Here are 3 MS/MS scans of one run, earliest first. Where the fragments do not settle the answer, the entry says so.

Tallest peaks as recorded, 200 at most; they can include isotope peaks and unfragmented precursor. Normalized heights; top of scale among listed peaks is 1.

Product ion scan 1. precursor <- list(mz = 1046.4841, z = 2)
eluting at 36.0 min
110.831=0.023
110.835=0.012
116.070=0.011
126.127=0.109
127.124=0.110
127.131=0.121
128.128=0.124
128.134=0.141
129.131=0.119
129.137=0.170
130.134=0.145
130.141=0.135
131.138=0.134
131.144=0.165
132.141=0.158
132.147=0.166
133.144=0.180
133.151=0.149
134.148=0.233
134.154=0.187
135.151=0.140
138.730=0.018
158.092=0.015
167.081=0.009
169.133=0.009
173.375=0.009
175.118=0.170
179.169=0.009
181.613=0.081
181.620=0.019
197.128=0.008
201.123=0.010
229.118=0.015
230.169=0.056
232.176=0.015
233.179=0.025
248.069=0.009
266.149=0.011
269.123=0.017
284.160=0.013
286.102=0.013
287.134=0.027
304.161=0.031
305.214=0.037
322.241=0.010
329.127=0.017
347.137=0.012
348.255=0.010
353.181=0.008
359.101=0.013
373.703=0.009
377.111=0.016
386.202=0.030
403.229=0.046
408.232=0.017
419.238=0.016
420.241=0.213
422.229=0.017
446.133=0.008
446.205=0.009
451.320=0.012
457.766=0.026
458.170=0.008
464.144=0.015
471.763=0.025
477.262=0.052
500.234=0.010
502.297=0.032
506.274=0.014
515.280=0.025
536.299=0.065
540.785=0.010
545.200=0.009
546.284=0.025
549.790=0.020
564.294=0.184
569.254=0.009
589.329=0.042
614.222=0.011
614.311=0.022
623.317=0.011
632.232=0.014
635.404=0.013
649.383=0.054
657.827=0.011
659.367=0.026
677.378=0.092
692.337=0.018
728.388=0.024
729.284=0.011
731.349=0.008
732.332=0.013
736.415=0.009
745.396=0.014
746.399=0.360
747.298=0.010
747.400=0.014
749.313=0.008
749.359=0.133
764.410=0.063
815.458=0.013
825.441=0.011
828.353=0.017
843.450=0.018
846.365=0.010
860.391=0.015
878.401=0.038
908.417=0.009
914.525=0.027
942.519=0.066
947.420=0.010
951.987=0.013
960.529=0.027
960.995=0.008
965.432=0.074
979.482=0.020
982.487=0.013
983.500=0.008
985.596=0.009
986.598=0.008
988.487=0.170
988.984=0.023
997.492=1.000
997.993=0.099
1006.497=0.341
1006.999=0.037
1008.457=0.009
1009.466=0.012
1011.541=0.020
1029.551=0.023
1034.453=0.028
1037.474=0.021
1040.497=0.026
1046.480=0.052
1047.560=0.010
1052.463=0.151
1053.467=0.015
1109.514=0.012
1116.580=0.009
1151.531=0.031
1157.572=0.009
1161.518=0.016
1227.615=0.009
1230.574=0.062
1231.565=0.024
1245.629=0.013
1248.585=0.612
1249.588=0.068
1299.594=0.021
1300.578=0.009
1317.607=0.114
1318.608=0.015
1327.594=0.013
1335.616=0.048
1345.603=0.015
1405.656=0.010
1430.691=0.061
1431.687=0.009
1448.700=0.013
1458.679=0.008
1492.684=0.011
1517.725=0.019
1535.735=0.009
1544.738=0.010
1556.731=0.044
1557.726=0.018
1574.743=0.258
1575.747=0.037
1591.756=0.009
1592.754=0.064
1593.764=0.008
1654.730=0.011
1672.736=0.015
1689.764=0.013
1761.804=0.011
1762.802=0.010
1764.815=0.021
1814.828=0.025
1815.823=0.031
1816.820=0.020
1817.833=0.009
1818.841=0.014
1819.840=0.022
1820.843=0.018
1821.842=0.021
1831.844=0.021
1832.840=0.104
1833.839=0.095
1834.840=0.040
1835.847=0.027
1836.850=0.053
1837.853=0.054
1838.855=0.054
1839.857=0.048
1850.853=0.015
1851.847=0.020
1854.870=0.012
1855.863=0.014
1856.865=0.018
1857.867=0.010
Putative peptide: [TMTpro]-DGSIS[Phospho]PVSSEC[Carbamidomethyl]SVVER - almost certain
PTMs: a TMTpro tag on the N-terminus, phosphorylation on S5 and carbamidomethylation on C11
Theoretical neutral mass: 2090.9516 Da
Explained intensity: 73%
Backbone bonds with an ion: 15 of 15
Protein match: Zinc finger and BTB domain-containing protein 44 (ZBTB44, Q8NCP5)
Protein's organism: Homo sapiens
Precursor neutral mass: 2090.954 Da
Assignments:
126.127 → tag reporter
127.124 → tag reporter
127.131 → tag reporter
128.128 → tag reporter
128.134 → tag reporter
129.131 → tag reporter
129.137 → tag reporter
130.134 → tag reporter
130.141 → tag reporter
131.138 → tag reporter
131.144 → tag reporter
132.141 → tag reporter
132.147 → tag reporter
133.144 → tag reporter
133.151 → tag reporter
134.148 → tag reporter
134.154 → tag reporter
135.151 → tag reporter
158.092 → y1-NH3
169.133 → internal PV-CO
175.118 → y1
197.128 → internal PV
201.123 → internal SI
229.118 → internal VE
248.069 → internal C[Carbamidomethyl]S
266.149 → internal PVS-H2O
284.160 → internal PVS
287.134 → y2-NH3
304.161 → y2
305.214 → whole tag
329.127 → internal C[Carbamidomethyl]SV-H2O
347.137 → internal C[Carbamidomethyl]SV
359.101 → internal SEC[Carbamidomethyl]-H2O
377.111 → internal SEC[Carbamidomethyl]
386.202 → y3-NH3
403.229 → y3
420.241 → b1
446.205 → internal C[Carbamidomethyl]SVV
464.144 → internal SSEC[Carbamidomethyl]
477.262 → b2
500.234 → internal PVSSE
502.297 → y4
536.299 → a3
546.284 → b3-H2O
564.294 → b3
589.329 → y5
649.383 → a4
659.367 → b4-H2O
677.378 → b4
731.349 → y6-H2O
732.332 → y6-NH3
746.399 → b5-H3PO4
747.400 → b5-H3PO4 13C
749.359 → y6
828.353 → y15-NH3²⁺
843.450 → b6-H3PO4
860.391 → y7-H2O
878.401 → y7
942.519 → b7-H3PO4
947.420 → y8-H2O
965.432 → y8
997.492 → p-H3PO4²⁺
997.993 → p-H3PO4²⁺ 13C
1029.551 → b8-H3PO4
1034.453 → y9-H2O
1037.474 → p-H2O²⁺
1040.497 → b7
1046.480 → p²⁺
1052.463 → y9
1053.467 → y9 13C
1109.514 → b8-H2O
1116.580 → b9-H3PO4
1151.531 → y10
1230.574 → y11-H2O
1245.629 → b10-H3PO4
1248.585 → y11
1249.588 → y11 13C
1317.607 → y12-H3PO4
1318.608 → y12-H3PO4 13C
1405.656 → b11-H3PO4
1430.691 → y13-H3PO4
1431.687 → y13-H3PO4 13C
1492.684 → b12-H3PO4
1517.725 → y14-H3PO4
1574.743 → y15-H3PO4
1575.747 → y15-H3PO4 13C
1591.756 → b13-H3PO4

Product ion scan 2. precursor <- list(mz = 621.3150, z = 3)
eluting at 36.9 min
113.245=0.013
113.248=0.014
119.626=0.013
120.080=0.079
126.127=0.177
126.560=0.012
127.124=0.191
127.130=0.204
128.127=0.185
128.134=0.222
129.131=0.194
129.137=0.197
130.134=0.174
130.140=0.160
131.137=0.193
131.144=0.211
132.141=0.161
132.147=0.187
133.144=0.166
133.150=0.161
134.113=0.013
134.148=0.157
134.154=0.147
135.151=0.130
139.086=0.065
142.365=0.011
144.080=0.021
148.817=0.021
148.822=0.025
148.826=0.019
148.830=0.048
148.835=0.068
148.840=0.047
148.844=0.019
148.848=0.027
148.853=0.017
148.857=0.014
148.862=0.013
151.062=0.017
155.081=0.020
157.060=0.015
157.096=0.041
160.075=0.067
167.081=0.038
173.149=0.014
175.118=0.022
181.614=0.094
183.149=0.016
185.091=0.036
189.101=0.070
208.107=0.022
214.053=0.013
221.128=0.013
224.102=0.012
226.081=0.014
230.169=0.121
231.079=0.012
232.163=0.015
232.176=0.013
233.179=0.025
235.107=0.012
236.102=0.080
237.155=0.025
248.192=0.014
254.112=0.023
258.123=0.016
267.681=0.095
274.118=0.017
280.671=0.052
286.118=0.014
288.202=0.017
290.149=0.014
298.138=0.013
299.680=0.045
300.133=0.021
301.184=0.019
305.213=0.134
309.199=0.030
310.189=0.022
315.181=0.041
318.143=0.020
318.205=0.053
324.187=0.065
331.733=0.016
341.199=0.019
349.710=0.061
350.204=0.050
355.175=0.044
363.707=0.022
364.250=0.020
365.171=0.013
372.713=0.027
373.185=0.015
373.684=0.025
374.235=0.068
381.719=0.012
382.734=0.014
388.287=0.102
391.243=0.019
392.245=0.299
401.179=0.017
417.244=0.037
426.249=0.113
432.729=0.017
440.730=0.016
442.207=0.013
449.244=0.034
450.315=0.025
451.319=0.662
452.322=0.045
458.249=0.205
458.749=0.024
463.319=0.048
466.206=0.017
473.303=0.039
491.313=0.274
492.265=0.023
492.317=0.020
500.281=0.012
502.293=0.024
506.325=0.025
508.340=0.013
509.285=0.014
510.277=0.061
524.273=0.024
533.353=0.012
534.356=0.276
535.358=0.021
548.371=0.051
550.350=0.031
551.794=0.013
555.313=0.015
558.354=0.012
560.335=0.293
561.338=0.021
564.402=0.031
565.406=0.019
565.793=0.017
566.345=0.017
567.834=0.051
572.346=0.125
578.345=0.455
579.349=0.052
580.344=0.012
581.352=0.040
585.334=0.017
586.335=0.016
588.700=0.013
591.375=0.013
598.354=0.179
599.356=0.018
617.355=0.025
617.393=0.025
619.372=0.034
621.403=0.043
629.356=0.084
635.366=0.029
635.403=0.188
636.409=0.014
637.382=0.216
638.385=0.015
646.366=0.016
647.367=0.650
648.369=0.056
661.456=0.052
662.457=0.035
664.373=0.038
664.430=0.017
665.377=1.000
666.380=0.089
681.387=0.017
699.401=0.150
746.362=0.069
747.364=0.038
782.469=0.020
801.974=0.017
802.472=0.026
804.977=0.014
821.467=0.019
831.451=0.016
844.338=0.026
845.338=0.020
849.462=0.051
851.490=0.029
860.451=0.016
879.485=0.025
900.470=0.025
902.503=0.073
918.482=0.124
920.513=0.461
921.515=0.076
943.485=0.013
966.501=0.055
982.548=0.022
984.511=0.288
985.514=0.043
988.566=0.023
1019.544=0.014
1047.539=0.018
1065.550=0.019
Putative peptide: [TMTpro]-SVSSPSS[Phospho]FTM[Oxidation]K[TMTpro] - highly likely
PTMs: a TMTpro tag on the N-terminus, phosphorylation on S7, oxidation on M10 and a TMTpro tag on K11
Theoretical neutral mass: 1860.9190 Da
Explained intensity: 66%
Backbone bonds with an ion: 8 of 10
Protein match: Receptor-type tyrosine-protein phosphatase mu (PTPRM, P28827)
Protein's organism: Homo sapiens
Precursor neutral mass: 1860.923 Da
Assignments:
120.080 → imm(F)
126.127 → tag reporter
127.124 → tag reporter
127.130 → tag reporter
128.127 → tag reporter
128.134 → tag reporter
129.131 → tag reporter
129.137 → tag reporter
130.134 → tag reporter
130.140 → tag reporter
131.137 → tag reporter
131.144 → tag reporter
132.141 → tag reporter
132.147 → tag reporter
133.144 → tag reporter
133.150 → tag reporter
134.148 → tag reporter
134.154 → tag reporter
135.151 → tag reporter
157.096 → internal SP-CO
167.081 → internal SP-H2O
185.091 → internal SP
267.681 → y2-CH4SO²⁺
299.680 → y2²⁺
305.213 → whole tag
318.205 → y3-CH4SO²⁺
341.199 → y3-H2O²⁺
350.204 → y3²⁺
364.250 → a1
392.245 → b1
451.319 → y1
452.322 → y1 13C
458.249 → y5-H3PO4²⁺
458.749 → y5-H3PO4²⁺ 13C
463.319 → a2
473.303 → b2-H2O
491.313 → b2
492.317 → b2 13C
534.356 → y2-CH4SO
535.358 → y2-CH4SO 13C
550.350 → a3
560.335 → b3-H2O
561.338 → b3-H2O 13C
578.345 → b3
579.349 → b3 13C
580.344 → y2-H2O
598.354 → y2
599.356 → y2 13C
635.403 → y3-CH4SO
636.409 → y3-CH4SO 13C
637.382 → a4
638.385 → a4 13C
647.367 → b4-H2O
648.369 → b4-H2O 13C
665.377 → b4
666.380 → b4 13C
681.387 → y3-H2O
699.401 → y3
782.469 → y4-CH4SO
821.467 → a6
831.451 → b6-H2O
849.462 → b6
918.482 → b7-H3PO4
1065.550 → b8-H3PO4

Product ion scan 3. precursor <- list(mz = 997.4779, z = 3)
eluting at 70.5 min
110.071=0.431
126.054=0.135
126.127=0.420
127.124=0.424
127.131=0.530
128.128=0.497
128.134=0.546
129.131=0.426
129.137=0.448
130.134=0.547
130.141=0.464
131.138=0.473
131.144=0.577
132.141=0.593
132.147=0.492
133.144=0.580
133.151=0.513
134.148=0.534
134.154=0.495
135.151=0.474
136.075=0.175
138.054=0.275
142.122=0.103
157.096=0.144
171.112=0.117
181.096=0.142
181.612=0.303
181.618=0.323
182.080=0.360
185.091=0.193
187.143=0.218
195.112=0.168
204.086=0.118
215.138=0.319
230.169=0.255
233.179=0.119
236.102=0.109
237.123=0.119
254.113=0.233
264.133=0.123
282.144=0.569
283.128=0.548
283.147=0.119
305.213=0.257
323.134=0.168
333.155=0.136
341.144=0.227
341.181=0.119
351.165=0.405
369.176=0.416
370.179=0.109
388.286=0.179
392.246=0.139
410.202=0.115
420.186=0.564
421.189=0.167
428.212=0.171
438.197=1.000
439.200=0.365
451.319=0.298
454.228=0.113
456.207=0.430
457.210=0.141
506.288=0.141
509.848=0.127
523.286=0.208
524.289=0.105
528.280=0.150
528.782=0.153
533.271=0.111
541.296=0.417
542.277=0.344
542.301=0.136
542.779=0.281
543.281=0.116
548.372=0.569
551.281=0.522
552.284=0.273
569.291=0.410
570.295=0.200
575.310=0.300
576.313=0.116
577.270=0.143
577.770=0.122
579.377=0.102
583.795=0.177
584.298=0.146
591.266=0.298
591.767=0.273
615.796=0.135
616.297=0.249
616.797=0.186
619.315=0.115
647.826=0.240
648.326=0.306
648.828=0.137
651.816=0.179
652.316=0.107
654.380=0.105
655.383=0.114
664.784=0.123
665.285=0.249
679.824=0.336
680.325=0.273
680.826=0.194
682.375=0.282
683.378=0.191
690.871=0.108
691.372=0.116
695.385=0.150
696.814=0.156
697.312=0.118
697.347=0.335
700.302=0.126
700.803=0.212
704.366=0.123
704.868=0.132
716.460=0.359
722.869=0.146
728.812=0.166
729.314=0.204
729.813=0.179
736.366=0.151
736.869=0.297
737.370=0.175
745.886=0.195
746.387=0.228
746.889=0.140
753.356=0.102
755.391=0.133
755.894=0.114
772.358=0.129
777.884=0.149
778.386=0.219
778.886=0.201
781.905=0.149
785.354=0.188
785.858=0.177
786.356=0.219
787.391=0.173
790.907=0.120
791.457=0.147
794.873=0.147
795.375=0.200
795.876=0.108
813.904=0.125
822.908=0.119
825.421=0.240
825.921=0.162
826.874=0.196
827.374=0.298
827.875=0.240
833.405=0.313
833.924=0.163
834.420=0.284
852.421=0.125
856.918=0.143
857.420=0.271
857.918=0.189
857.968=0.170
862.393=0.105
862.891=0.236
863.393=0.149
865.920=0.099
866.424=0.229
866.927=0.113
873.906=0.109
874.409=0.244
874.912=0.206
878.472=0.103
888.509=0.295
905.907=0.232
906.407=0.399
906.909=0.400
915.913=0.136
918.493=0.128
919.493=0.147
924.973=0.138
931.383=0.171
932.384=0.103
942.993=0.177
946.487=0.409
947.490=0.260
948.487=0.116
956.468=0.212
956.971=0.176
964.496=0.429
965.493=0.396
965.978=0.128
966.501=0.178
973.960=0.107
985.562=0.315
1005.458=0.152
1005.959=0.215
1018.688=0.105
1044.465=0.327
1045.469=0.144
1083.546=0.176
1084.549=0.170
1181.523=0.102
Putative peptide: [TMTpro]-SNS[Phospho]SGNLHM[Oxidation]AGLTASPTPPSSSIITY - more likely than not; [TMTpro]-SNSS[Phospho]GNLHM[Oxidation]AGLTASPTPPSSSIITY - less likely
The site of the modification is ambiguous.
Protein match: Serine/threonine-protein kinase tousled-like 1 (TLK1, Q9UKI8)
Protein's organism: Homo sapiens
Precursor neutral mass: 2989.412 Da
Assignments, taking the likeliest candidate:
110.071 → imm(H)
126.127 → tag reporter
127.124 → tag reporter
127.131 → tag reporter
128.128 → tag reporter
128.134 → tag reporter
129.131 → tag reporter
129.137 → tag reporter
130.134 → tag reporter
130.141 → tag reporter
131.138 → tag reporter
131.144 → tag reporter
132.141 → tag reporter
132.147 → tag reporter
133.144 → tag reporter
133.151 → tag reporter
134.148 → tag reporter
134.154 → tag reporter
135.151 → tag reporter
136.075 → imm(Y)
182.080 → y1
264.133 → internal PPS-H2O
282.144 → internal PPS
283.128 → y2
283.147 → internal PPS 13C
305.213 → whole tag
369.176 → internal PPSS
370.179 → internal PPSS 13C
392.246 → b1
456.207 → internal PPSSS
457.210 → internal PPSSS 13C
506.288 → b2
542.277 → b8-H3PO4²⁺
542.779 → b8-H3PO4²⁺ 13C
543.281 → b8-H3PO4²⁺ 13C2
569.291 → internal PPSSSI
570.295 → internal PPSSSI 13C
575.310 → b3-H3PO4
576.313 → b3-H3PO4 13C
591.266 → b8²⁺
591.767 → b8²⁺ 13C
615.796 → b9-H3PO4²⁺
664.784 → b9²⁺
679.824 → b11-H3PO4²⁺
680.325 → b11-H3PO4²⁺ 13C
680.826 → b11-H3PO4²⁺ 13C2
700.302 → b10²⁺
700.803 → b10²⁺ 13C
728.812 → b11²⁺
729.314 → b11²⁺ 13C
729.813 → b11²⁺ 13C2
736.366 → b12-H3PO4²⁺
785.354 → b12²⁺
785.858 → b12²⁺ 13C
786.356 → b12²⁺ 13C2
826.874 → b13-H2O²⁺
827.374 → b13-H2O²⁺ 13C
827.875 → b13-H2O²⁺ 13C2
833.405 → b6-H3PO4
862.393 → b14-H2O²⁺
862.891 → b14-NH3²⁺
863.393 → b14-NH3²⁺ 13C
865.920 → b15-H3PO4²⁺
905.907 → b15-H2O²⁺
906.407 → b15-NH3²⁺
906.909 → b15-NH3²⁺ 13C
931.383 → b6
932.384 → b6 13C
946.487 → b7-H3PO4
947.490 → b7-H3PO4 13C
948.487 → b7-H3PO4 13C2
964.496 → y9
965.493 → y9 13C
966.501 → y9 13C2
1005.458 → b17-NH3²⁺
1005.959 → b17-NH3²⁺ 13C
1044.465 → b7
1045.469 → b7 13C
1083.546 → b8-H3PO4
1084.549 → b8-H3PO4 13C
1181.523 → b8

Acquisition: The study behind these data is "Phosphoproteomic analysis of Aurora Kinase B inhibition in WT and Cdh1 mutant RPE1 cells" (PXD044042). This one is from Homo sapiens. Proteolysis: trypsin. These are HCD spectra acquired on Orbitrap Eclipse.